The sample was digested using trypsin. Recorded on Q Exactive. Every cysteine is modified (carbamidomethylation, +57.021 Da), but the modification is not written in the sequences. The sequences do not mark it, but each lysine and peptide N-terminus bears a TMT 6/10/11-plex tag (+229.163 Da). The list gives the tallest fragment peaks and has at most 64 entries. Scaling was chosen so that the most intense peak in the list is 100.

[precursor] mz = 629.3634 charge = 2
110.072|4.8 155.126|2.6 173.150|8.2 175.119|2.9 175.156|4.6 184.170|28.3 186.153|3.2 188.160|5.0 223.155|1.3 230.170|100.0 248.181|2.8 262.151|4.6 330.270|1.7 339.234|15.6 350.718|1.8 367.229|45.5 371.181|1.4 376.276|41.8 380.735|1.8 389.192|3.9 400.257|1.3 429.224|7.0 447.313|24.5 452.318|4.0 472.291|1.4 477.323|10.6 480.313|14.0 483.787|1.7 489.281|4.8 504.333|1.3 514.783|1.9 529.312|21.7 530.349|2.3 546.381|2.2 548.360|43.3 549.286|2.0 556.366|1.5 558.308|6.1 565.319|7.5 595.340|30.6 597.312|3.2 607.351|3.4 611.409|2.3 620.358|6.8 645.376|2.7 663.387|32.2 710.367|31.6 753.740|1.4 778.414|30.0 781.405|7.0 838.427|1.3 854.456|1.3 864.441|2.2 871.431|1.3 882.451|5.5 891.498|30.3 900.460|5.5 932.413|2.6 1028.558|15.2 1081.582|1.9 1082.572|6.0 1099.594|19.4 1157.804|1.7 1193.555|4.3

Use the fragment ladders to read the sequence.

Charge 2+ and m/z 629.3634 put the neutral mass of the precursor at 1256.712 Da.

y series, read from the C-terminus, beginning at water plus a proton (19.018):
y1 376.276: +357.258 = K(+229.16)
y2 477.323: +101.047 = T
y3 548.360: +71.037 = A
y4 663.387: +115.027 = D
y5 778.414: +115.027 = D
y6 891.498: +113.084 = L/I
Beyond the last y ion, up to the whole peptide (MH+): 366.22 = H with the terminal +229.16

b series from the N-terminal end, starting value H+ (1.007):
b1 367.229: +366.222 = H with the terminal +229.16
b2 480.313: +113.084 = L/I
b3 595.340: +115.027 = D
b4 710.367: +115.027 = D
b5 781.405: +71.038 = A
b6 882.451: +101.046 = T
Mass difference, last b ion to MH+ minus H2O: 357.26 = K(+229.16)

The peptide in the match is HIDDATK, at 1256.713 Da by calculation. Telling L from I takes more than these masses.

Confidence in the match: 99%
Annotation:
- H immonium, 110.07
- intact tag, 230.17
- a1, 339.23
- b1, 367.23
- y1, 376.28
- a2, 452.32
- y2, 477.32
- b2, 480.31
- y3-H2O, 530.35
- y3, 548.36
- b3, 595.34
- parent-H2O++, 620.36
- y4-H2O, 645.38
- y4, 663.39
- b4, 710.37
- y5, 778.41
- b5, 781.41
- a6, 854.46
- b6-H2O, 864.44
- b6, 882.45
- y6, 891.50